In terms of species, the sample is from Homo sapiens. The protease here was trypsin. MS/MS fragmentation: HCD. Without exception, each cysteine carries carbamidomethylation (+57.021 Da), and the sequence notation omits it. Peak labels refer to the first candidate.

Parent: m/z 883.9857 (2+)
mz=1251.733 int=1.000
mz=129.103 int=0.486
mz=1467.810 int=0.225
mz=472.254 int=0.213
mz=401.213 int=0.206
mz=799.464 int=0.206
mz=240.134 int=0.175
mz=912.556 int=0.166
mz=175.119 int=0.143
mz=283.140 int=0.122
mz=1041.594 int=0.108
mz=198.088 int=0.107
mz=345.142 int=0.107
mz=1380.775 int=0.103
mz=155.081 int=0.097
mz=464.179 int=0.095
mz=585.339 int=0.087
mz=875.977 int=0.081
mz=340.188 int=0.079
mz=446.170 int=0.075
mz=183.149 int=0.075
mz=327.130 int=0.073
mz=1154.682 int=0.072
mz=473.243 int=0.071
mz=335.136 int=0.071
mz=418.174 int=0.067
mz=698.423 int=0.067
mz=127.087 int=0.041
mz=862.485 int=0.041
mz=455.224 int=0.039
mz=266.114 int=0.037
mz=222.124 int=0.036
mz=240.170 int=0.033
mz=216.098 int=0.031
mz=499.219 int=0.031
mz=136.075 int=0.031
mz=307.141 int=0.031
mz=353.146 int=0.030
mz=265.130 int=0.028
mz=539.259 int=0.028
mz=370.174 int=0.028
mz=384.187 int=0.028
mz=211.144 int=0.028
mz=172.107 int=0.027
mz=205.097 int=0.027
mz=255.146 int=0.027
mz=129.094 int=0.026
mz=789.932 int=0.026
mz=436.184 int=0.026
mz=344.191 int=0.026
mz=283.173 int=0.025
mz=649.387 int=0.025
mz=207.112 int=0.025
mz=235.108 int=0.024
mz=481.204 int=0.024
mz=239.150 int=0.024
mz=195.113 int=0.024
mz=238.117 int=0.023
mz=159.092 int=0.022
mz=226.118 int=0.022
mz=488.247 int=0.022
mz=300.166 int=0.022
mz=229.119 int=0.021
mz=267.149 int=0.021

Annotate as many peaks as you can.
175.119 (y1); 401.213 (y3); 472.254 (y4); 585.339 (y5); 698.423 (y6); 799.464 (y7); 912.556 (y8); 1041.594 (y9); 1154.682 (y10); 1251.733 (y11); 1380.775 (y12); 1467.810 (y13); 172.107 (b1); 300.166 (b2); 384.187 (y3-NH3); 455.224 (y4-NH3); 789.932 (y14-NH3++); 283.140 (b2-NH3); 370.174 (b3-NH3); 499.219 (b4-NH3); 183.149 (internal-PL-CO); 198.088 (internal-QS-H2O); 211.144 (internal-PL); 216.098 (internal-QS); 327.130 (internal-QSE-H2O); 340.188 (internal-EPL); 345.142 (internal-QSE)

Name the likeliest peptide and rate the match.
(carb)-KQSEPLEITLLAPER, high

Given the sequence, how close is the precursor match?
Theoretical m/z 883.9860; mass error -0.3 ppm.